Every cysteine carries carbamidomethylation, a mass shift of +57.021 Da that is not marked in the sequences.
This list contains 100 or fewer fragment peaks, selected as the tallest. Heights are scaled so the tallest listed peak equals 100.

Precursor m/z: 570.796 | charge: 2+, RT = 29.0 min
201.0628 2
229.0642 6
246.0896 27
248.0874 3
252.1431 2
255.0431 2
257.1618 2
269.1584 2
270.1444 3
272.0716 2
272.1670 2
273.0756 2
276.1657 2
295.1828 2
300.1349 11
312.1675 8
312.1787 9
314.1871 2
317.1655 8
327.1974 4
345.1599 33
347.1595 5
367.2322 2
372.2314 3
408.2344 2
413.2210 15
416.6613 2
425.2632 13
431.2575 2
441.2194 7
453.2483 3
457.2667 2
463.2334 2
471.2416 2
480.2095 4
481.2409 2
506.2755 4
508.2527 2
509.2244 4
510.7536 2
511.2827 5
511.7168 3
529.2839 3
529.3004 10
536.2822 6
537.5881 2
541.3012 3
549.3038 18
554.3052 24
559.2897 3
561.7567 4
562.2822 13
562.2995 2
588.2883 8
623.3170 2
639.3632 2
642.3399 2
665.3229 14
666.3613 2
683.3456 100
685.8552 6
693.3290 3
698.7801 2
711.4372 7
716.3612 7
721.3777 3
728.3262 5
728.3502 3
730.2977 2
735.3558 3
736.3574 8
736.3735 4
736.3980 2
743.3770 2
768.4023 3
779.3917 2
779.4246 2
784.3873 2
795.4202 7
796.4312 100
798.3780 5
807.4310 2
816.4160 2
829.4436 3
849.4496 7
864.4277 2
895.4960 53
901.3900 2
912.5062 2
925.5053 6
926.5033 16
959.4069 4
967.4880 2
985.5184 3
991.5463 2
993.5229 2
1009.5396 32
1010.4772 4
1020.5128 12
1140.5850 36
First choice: MNVIEEIHR (99%)
Chemical formula: C48H81N15O15S | Explained intensity: 58% | Cleavages seen: 7 of 8 | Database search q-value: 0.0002 | Protein match: Fructose-1,6-bisphosphate aldolase (CCNA_03360, A0A0H3CBD8) | Protein positions: 214-222 | Organism: Caulobacter vibrioides | Order not fixed by the main ion series: H8-R9
Labelled peaks: [(683.3456, "y5"), (796.4312, "y6"), (895.4960, "y7"), (1140.5850, "p"), (345.1599, "b3"), (1009.5396, "y8"), (246.0896, "b2"), (554.3052, "y4"), (562.2822, "p-NH3++"), (425.2632, "y3"), (312.1787, "y2"), (317.1655, "a3"), (441.2194, "b4-NH3"), (229.0642, "b2-NH3"), (779.3917, "y6-NH3"), (471.2416, "internal VIEE"), (408.2344, "y3-NH3"), (991.5463, "y8-H2O")]

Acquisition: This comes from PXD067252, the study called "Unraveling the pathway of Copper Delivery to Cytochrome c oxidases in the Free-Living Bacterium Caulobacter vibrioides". The specimen is from Caulobacter vibrioides NA1000. The protease used was trypsin. The data come from timsTOF Pro.